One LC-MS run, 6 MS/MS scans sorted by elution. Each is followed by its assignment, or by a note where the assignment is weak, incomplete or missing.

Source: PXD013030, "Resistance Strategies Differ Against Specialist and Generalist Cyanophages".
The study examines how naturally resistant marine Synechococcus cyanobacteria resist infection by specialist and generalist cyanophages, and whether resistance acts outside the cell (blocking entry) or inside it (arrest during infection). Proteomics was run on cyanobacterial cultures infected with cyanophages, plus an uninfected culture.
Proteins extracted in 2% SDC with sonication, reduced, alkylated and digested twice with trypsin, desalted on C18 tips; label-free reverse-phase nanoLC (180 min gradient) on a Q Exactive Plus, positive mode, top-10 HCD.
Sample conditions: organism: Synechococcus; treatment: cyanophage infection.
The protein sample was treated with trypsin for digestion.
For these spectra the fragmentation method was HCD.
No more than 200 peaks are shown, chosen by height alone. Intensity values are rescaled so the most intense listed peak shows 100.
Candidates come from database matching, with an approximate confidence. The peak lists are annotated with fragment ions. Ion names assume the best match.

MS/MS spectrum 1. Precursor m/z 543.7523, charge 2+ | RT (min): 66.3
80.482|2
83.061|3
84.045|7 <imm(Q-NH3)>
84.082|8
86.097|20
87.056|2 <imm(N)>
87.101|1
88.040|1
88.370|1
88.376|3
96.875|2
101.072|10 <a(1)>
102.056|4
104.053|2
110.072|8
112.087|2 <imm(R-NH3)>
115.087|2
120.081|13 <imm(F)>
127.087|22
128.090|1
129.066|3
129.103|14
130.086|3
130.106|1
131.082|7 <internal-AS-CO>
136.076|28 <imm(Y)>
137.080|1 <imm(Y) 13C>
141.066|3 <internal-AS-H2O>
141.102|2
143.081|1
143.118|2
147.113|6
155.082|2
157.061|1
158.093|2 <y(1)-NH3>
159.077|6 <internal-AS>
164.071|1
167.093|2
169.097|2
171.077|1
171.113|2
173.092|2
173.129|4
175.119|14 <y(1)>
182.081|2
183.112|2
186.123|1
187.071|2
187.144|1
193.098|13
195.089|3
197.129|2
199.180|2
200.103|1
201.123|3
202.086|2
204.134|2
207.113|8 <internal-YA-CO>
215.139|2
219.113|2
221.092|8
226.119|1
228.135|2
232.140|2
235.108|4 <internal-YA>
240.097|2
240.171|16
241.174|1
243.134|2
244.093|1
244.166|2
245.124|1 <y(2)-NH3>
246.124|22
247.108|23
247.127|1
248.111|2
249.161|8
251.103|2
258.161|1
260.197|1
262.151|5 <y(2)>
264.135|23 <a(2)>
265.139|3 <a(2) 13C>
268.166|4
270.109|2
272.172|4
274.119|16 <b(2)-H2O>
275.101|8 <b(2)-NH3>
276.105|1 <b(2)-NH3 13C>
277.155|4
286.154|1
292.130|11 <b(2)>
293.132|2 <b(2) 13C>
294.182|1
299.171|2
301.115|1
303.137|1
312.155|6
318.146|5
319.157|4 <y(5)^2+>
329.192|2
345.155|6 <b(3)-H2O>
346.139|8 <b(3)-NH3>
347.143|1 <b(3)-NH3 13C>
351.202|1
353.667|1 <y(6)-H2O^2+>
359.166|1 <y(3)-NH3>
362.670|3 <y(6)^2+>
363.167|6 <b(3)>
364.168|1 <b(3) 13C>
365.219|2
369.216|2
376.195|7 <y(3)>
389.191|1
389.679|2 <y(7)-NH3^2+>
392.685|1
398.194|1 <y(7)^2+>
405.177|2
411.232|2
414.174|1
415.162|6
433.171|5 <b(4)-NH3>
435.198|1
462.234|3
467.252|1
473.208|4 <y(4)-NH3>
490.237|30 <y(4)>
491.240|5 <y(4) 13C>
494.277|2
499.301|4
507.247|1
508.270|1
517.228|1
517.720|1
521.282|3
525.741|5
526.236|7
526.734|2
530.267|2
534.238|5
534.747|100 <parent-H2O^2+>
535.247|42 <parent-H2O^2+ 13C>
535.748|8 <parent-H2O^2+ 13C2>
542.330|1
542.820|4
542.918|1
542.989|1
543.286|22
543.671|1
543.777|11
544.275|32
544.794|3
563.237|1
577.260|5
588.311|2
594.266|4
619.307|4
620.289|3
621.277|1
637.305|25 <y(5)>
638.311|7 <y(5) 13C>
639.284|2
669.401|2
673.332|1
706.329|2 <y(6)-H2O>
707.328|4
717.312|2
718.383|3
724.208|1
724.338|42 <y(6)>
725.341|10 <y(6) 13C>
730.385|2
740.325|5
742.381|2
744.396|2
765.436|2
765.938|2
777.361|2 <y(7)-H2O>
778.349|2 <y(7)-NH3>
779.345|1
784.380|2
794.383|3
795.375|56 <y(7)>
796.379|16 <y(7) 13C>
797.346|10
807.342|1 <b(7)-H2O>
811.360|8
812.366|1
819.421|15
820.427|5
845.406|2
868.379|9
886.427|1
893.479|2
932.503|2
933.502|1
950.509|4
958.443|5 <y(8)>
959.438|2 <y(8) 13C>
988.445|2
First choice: QYASFNNSR 99%
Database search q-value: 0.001 | Specificity: one end was not made by the enzyme

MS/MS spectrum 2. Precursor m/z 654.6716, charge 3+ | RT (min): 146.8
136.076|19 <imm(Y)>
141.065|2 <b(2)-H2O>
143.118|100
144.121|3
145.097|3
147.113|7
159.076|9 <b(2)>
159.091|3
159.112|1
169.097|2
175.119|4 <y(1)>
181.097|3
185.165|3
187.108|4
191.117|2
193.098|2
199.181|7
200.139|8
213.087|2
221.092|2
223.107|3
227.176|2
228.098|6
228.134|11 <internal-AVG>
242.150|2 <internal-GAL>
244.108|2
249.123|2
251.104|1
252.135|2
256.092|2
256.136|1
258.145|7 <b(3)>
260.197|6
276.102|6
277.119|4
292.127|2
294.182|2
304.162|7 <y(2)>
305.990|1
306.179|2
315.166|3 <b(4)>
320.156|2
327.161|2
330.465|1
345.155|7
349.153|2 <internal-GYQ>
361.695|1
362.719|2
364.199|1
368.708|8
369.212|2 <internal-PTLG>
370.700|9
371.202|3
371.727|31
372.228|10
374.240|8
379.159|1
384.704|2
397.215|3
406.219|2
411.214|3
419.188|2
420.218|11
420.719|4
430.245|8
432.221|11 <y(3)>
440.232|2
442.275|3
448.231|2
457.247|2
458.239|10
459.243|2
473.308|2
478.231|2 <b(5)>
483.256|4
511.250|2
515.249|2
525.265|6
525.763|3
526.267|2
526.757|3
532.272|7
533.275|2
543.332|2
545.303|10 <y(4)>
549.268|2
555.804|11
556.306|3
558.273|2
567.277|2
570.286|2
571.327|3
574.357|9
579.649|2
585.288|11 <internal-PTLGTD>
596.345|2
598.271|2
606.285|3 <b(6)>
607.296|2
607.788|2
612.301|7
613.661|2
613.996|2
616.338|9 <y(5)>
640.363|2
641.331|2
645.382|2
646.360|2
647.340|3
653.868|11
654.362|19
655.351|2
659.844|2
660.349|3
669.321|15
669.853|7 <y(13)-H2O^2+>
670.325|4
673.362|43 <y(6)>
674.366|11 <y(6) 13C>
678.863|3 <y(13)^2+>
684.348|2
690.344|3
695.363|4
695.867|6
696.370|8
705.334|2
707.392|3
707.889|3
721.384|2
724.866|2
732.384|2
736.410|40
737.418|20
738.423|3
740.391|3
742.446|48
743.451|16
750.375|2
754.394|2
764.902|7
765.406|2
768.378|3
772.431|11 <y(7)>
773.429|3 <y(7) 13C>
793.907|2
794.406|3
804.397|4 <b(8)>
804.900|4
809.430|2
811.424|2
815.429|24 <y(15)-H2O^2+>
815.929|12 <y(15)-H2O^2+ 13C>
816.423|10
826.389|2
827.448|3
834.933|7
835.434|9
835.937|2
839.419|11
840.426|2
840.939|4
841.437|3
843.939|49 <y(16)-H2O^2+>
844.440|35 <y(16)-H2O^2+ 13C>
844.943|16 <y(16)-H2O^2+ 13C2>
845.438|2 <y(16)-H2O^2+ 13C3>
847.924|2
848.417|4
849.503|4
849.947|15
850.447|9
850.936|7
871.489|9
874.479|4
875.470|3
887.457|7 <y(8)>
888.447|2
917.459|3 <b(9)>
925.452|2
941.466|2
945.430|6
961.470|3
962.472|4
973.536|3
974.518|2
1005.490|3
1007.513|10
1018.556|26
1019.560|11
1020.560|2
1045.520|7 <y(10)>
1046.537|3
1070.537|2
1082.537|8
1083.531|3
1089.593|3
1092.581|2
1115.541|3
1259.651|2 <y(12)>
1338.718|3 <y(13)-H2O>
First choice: SAVGYQPTLGTDVGALQER 99%
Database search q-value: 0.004 | Specificity: one end was not made by the enzyme

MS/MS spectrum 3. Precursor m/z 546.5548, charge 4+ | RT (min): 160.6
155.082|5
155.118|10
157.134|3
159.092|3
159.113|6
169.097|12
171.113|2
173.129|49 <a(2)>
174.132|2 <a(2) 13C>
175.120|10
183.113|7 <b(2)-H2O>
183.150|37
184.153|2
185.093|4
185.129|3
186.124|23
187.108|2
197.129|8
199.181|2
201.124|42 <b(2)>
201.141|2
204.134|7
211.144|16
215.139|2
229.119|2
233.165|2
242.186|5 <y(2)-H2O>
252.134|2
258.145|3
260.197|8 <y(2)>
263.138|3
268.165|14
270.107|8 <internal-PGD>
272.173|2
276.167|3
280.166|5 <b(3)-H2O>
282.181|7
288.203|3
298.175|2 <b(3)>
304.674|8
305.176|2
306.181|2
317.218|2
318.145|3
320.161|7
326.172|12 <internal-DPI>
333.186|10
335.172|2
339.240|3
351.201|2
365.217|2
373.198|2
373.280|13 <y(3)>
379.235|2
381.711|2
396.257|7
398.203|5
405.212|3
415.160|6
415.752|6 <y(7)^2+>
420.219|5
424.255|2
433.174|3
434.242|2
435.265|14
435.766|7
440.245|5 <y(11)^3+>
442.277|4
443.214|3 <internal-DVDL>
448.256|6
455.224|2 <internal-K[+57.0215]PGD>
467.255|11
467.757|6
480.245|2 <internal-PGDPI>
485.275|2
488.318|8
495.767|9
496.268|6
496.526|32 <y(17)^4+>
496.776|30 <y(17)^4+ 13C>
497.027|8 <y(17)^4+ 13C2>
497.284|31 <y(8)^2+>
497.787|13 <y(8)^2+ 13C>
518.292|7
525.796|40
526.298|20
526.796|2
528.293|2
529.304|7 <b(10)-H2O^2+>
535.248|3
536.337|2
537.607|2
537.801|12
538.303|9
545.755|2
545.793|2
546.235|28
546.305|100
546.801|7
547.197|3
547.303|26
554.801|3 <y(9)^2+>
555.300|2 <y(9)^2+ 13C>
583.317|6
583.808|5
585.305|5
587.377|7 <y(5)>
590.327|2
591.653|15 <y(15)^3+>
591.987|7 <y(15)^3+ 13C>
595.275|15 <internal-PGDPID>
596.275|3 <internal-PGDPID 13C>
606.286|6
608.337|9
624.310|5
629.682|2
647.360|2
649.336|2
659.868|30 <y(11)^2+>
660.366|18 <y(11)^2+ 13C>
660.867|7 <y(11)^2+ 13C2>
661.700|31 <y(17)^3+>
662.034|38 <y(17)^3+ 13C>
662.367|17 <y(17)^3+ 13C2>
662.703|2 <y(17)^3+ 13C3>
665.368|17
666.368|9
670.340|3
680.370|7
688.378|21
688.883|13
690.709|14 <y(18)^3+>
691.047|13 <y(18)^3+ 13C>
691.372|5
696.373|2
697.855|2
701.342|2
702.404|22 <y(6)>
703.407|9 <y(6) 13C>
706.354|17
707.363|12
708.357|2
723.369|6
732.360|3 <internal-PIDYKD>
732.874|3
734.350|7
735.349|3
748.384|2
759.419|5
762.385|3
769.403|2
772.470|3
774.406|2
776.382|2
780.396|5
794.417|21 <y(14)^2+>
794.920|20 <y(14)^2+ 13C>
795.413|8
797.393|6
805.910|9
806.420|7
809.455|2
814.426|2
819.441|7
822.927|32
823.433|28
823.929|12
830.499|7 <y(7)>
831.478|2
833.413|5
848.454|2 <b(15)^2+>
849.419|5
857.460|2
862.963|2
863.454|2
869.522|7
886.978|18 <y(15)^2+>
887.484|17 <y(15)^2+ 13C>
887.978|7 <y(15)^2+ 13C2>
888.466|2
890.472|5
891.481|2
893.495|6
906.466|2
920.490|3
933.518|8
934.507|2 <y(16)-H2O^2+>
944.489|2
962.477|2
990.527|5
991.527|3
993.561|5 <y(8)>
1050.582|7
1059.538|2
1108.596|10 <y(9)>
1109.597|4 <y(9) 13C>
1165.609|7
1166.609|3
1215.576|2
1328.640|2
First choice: LSPIK[+57.0215]PGDPIDYKDVDLLK 45%; else LSPIKPGDPID[+57.0215]YKDVDLLK 10%; else LSPIKPGD[+57.0215]PIDYKDVDLLK 10%

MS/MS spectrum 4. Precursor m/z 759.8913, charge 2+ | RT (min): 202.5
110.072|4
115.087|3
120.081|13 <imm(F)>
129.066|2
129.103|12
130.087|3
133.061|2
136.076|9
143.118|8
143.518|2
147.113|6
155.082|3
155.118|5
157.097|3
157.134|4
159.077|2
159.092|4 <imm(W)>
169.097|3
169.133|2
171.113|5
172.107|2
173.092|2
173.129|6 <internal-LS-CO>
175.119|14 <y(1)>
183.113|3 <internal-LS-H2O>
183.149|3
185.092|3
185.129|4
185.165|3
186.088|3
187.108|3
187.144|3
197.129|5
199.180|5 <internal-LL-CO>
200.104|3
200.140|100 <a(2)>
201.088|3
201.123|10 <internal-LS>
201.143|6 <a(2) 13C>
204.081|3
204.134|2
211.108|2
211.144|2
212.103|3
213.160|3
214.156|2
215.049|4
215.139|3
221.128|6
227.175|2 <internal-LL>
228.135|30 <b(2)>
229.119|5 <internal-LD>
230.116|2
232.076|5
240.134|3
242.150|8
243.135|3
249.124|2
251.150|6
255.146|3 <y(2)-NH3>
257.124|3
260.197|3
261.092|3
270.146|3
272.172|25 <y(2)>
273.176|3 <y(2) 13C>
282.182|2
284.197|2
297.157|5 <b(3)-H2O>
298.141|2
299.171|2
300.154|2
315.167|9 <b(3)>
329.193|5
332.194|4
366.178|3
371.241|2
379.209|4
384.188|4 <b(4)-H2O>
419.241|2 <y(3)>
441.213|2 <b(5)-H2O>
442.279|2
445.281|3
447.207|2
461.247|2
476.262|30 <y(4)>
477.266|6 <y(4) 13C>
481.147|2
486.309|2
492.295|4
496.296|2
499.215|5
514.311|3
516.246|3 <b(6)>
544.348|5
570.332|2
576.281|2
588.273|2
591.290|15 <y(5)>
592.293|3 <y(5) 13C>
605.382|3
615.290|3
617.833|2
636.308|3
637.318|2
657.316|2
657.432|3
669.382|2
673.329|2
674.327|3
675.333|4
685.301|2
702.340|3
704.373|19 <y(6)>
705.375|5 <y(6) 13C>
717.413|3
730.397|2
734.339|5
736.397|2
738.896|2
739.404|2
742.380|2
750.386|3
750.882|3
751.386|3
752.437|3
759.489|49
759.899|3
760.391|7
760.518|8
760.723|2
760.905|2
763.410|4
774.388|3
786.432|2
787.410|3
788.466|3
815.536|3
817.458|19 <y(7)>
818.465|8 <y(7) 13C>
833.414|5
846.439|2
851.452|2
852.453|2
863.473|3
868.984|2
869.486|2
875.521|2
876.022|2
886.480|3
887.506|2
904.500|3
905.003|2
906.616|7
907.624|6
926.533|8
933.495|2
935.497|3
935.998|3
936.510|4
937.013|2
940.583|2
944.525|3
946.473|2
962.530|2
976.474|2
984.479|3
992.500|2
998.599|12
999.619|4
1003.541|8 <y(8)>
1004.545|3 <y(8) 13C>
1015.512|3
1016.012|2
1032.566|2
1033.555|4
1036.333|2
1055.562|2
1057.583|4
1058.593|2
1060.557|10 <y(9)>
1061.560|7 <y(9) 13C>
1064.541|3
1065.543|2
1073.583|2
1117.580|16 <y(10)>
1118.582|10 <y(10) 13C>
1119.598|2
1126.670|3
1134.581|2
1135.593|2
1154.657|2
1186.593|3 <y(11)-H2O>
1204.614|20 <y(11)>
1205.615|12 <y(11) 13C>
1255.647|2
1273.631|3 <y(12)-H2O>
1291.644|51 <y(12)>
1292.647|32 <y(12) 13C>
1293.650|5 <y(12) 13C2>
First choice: [+57.0215]-GLSSGGWLLDGFPR 60%

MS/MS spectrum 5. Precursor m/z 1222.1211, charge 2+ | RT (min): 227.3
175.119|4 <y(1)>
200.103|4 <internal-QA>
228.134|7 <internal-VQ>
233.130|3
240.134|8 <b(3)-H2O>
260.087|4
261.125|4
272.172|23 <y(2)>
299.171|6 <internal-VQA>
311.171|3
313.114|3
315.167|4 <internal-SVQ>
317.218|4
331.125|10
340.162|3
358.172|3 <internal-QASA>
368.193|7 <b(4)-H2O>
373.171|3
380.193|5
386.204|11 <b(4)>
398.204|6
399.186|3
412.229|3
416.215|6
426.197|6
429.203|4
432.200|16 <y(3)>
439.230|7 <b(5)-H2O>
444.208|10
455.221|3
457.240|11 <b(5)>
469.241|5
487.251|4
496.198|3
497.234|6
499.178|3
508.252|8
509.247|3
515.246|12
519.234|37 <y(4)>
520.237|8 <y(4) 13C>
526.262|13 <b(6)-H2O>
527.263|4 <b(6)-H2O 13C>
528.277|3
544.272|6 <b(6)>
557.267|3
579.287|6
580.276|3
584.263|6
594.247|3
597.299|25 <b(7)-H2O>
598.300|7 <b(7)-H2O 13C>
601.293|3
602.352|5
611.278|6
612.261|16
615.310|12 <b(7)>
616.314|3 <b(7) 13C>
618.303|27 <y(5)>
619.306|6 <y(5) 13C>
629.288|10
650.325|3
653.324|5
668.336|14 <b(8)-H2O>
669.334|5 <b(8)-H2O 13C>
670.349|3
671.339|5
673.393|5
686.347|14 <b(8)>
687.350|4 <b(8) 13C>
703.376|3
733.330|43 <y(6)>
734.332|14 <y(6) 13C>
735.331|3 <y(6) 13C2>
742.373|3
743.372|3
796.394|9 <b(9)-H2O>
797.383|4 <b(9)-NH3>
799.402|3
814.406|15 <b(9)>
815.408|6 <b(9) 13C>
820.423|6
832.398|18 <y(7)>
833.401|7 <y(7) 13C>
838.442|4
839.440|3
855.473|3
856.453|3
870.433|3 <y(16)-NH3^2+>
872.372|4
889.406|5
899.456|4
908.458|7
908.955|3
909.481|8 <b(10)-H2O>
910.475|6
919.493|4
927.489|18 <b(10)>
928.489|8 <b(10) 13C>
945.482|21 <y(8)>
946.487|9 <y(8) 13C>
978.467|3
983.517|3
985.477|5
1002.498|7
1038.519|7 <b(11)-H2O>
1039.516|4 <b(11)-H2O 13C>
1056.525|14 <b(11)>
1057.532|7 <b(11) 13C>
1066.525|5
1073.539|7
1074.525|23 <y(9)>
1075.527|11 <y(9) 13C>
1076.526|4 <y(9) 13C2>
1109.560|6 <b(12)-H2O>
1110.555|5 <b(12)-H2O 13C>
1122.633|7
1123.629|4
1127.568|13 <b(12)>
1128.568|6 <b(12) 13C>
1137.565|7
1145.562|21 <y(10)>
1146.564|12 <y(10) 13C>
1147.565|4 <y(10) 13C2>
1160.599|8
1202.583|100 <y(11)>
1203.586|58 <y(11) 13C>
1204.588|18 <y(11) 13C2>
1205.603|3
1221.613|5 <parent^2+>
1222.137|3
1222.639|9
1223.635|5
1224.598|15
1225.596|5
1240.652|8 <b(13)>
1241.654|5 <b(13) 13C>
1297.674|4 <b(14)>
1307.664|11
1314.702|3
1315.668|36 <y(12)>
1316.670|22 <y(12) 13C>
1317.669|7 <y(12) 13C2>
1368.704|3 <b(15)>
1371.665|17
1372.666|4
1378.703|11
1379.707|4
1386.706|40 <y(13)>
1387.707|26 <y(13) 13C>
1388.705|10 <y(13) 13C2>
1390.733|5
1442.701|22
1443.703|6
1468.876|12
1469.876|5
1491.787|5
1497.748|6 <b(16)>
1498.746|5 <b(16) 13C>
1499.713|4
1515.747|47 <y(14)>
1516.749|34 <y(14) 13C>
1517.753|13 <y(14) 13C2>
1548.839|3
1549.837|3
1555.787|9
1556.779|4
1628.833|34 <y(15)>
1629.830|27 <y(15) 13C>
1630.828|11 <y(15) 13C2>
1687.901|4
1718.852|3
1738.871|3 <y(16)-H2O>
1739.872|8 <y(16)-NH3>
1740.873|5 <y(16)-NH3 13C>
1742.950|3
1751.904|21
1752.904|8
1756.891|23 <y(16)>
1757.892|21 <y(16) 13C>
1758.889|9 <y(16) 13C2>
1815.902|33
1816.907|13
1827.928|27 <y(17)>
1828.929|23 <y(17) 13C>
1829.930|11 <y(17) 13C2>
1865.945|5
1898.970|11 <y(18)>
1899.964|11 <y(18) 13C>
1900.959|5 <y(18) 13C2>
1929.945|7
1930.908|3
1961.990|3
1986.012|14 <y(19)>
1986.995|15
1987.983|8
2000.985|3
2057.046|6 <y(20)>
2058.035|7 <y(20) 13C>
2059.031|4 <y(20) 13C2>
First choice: ASVQASAAQLEALGAELVDVSC[+57.0215]PR at M+1 99%
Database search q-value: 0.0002

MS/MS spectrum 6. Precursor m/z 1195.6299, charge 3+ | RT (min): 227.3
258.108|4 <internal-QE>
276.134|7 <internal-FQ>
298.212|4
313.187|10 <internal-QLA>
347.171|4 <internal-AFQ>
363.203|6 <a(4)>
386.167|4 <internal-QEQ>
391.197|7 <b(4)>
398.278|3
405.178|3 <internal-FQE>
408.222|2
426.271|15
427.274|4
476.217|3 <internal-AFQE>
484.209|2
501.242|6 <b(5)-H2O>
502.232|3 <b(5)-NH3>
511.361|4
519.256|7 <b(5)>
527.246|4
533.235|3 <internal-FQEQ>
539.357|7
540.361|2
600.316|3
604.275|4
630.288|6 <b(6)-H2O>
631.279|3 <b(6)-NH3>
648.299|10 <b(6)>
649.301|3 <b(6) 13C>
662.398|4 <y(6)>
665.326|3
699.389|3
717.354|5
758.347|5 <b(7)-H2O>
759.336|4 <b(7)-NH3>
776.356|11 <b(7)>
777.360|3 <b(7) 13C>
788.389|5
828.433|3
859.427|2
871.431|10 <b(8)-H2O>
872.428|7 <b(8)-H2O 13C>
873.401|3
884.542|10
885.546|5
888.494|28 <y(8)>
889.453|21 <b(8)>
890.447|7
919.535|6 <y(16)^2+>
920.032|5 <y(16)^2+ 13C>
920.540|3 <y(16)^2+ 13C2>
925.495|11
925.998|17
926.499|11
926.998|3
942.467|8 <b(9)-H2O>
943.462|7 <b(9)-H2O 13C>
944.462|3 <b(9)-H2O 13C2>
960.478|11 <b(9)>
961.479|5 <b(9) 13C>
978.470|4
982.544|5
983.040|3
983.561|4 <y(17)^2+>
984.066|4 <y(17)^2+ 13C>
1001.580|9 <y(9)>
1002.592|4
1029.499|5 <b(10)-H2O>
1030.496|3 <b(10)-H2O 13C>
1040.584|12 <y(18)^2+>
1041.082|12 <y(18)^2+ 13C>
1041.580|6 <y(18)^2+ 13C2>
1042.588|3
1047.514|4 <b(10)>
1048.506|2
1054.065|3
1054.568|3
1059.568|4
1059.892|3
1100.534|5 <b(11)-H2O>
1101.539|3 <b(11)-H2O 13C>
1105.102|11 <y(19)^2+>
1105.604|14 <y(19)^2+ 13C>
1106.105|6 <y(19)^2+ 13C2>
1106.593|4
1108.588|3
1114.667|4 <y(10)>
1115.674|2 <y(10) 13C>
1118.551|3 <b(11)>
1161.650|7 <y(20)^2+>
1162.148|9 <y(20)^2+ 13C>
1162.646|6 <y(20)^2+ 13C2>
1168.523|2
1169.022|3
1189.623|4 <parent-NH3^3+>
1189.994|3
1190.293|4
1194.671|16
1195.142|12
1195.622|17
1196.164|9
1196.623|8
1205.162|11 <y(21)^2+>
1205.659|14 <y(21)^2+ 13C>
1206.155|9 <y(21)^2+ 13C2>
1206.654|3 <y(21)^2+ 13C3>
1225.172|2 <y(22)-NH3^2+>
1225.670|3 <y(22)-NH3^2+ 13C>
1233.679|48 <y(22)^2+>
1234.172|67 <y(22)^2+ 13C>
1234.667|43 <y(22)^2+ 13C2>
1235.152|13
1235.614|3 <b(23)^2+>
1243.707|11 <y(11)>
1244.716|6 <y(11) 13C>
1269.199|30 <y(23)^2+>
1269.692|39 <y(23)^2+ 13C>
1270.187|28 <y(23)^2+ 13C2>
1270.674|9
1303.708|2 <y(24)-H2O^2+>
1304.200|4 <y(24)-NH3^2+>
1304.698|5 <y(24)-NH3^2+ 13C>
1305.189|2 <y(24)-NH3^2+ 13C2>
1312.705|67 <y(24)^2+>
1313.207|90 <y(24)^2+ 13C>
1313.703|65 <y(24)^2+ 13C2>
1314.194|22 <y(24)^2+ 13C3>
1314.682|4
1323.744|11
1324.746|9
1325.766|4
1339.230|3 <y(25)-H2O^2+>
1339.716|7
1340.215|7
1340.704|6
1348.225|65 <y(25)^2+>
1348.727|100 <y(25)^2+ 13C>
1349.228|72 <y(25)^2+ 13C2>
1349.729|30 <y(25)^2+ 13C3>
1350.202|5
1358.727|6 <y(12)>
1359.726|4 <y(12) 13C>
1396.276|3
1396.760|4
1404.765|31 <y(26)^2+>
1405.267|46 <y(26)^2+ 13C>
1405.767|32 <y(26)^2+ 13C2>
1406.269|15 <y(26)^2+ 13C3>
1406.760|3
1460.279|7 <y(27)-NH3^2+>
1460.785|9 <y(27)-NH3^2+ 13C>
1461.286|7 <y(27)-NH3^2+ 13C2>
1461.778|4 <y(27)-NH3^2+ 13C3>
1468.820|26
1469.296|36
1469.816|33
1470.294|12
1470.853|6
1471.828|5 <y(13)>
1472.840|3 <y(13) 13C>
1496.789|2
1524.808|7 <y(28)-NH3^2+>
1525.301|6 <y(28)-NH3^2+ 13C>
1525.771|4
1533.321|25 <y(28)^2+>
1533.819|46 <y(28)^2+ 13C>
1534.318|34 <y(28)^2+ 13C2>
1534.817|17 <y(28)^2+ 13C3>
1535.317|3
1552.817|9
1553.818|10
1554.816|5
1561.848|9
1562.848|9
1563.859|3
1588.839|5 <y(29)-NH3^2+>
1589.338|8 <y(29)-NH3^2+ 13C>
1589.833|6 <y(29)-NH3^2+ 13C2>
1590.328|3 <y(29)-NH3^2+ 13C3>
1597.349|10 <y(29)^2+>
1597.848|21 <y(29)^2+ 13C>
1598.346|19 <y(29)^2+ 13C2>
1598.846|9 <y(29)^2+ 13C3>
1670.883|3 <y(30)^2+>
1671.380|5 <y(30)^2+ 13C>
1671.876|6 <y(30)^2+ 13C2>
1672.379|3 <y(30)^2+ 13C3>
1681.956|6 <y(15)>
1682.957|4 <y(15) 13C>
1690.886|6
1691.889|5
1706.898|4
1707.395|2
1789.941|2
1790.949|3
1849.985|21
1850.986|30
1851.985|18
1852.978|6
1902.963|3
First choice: TAAFQEQLASAGSLENQRPILDEILPEAFAVVR at M+1 99%
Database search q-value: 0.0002